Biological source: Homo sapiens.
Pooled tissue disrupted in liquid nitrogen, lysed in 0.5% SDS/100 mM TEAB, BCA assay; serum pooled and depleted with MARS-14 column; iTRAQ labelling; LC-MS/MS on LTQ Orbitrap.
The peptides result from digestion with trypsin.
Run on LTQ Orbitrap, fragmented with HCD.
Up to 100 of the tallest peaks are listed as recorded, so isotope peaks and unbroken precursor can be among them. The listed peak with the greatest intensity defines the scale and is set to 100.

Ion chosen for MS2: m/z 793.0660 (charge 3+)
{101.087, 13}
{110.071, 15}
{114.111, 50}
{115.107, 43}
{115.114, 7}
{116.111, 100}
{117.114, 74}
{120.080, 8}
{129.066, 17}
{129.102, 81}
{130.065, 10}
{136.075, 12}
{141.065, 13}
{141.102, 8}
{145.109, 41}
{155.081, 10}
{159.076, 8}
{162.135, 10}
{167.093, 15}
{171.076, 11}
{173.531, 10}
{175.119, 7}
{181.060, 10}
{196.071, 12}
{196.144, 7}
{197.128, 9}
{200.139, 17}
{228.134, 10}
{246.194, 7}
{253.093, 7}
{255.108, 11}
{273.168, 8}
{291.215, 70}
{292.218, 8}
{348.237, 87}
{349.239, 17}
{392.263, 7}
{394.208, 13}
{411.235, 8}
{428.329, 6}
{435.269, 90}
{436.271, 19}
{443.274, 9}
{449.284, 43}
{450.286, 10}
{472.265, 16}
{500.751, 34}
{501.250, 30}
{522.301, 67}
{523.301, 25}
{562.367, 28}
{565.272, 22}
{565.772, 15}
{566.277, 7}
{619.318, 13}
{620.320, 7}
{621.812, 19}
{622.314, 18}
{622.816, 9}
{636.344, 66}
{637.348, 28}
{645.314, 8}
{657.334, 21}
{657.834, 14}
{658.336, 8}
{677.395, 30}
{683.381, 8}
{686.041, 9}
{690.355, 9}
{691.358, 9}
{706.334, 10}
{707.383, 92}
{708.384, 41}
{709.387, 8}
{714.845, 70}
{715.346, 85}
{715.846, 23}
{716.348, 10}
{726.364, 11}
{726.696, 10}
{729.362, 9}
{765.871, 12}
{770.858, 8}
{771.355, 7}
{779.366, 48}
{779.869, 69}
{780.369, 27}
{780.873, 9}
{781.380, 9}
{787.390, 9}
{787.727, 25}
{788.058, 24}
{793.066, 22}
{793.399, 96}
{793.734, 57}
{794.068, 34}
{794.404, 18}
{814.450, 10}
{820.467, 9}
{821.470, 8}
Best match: (itraq4)-QAQQERDELADEIANSSGK(itraq4) (99%)
Chemical formula: C91[13C]6H161N29[15N]2O38
Monoisotopic mass: 2376.1761 Da
Precursor error: +0.0 ppm
Explained intensity: 68%
Cleavages seen: 15 of 18
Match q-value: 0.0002
Source protein: Myosin-9 (MYH9, P35579)
Measured neutral mass: 2376.176 Da
Fragment matches: 291.215 -> y1, 348.237 -> y2, 435.269 -> y3, 522.301 -> y4, 636.344 -> y5, 707.383 -> y6, 820.467 -> y7, 273.168 -> b1, 472.265 -> b3, 729.362 -> b5, 500.751 -> b7 2+, 565.272 -> b8 2+, 621.812 -> b9 2+, 657.334 -> b10 2+, 714.845 -> b11 2+, 779.366 -> b12 2+, 619.318 -> y5-NH3, 690.355 -> y6-NH3, 706.334 -> b11-NH3 2+, 770.858 -> b12-NH3 2+, 787.390 -> precursor-NH3 3+, 793.066 -> precursor 3+, 145.109 -> cleaved tag, 114.111 -> tag reporter, 115.107 -> tag reporter, 115.114 -> tag reporter, 116.111 -> tag reporter, 117.114 -> tag reporter, 292.218 -> y1 isotope, 349.239 -> y2 isotope, 436.271 -> y3 isotope, 501.250 -> b7 2+ isotope, 523.301 -> y4 isotope, 565.772 -> b8 2+ isotope, 566.277 -> b8 2+ 2nd isotope, 620.320 -> y5-NH3 isotope, 622.314 -> b9 2+ isotope, 622.816 -> b9 2+ 2nd isotope, 637.348 -> y5 isotope, 657.834 -> b10 2+ isotope, 658.336 -> b10 2+ 2nd isotope, 708.384 -> y6 isotope, 709.387 -> y6 2nd isotope, 715.346 -> b11 2+ isotope, 715.846 -> b11 2+ 2nd isotope, 716.348 -> b11 2+ 3rd isotope, 771.355 -> b12-NH3 2+ isotope, 779.869 -> b12 2+ isotope, 780.369 -> b12 2+ 2nd isotope, 780.873 -> b12 2+ 3rd isotope, 787.727 -> precursor-NH3 3+ isotope, 788.058 -> precursor-NH3 3+ 2nd isotope, 821.470 -> y7 isotope